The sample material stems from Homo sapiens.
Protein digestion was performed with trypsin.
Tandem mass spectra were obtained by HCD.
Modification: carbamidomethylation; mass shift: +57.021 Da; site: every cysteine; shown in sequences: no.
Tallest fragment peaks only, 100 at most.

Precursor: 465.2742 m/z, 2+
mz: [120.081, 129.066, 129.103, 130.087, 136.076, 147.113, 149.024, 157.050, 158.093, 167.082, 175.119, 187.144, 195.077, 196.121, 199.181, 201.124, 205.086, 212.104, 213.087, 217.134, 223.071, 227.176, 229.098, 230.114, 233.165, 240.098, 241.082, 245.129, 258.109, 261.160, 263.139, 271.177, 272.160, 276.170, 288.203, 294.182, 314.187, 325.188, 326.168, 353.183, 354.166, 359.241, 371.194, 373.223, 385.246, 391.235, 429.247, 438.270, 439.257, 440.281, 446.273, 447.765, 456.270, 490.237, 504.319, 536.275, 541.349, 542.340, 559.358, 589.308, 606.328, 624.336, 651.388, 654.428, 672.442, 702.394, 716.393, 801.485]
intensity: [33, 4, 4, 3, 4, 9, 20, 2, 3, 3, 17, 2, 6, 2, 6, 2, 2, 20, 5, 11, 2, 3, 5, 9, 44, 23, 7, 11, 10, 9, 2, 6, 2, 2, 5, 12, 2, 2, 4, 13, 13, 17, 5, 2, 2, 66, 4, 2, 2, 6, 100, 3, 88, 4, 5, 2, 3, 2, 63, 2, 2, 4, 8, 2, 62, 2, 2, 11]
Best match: QQ(deam)LLSAIR 98%
Modifications: deamidation on Q2
Molecular formula: C40H72N12O13
Error: -0.4 ppm
Explained intensity: 59%
Bonds covered: 7 of 7
From protein: Fibulin-7 (FBLN7, Q53RD9)
Taxon: Homo sapiens
Precursor neutral mass: 928.534 Da
Explained peaks:
y1 175.119
y2 288.203
y3 359.241
y4 446.273
y5 559.358
y6 672.442
y7 801.485
b2 258.109
b3 371.194
y1-NH3 158.093
y2-NH3 271.177
y4-NH3 429.247
y5-H2O 541.349
y6-H2O 654.428
b2-H2O 240.098
b2-NH3 241.082
b3-H2O 353.183
b3-NH3 354.166
b6-H2O 624.336
a2 230.114
p-H2O^2 456.270
internal LL-CO 199.181
internal LS 201.124
internal LL 227.176
internal LSA 272.160
internal LLSA 385.246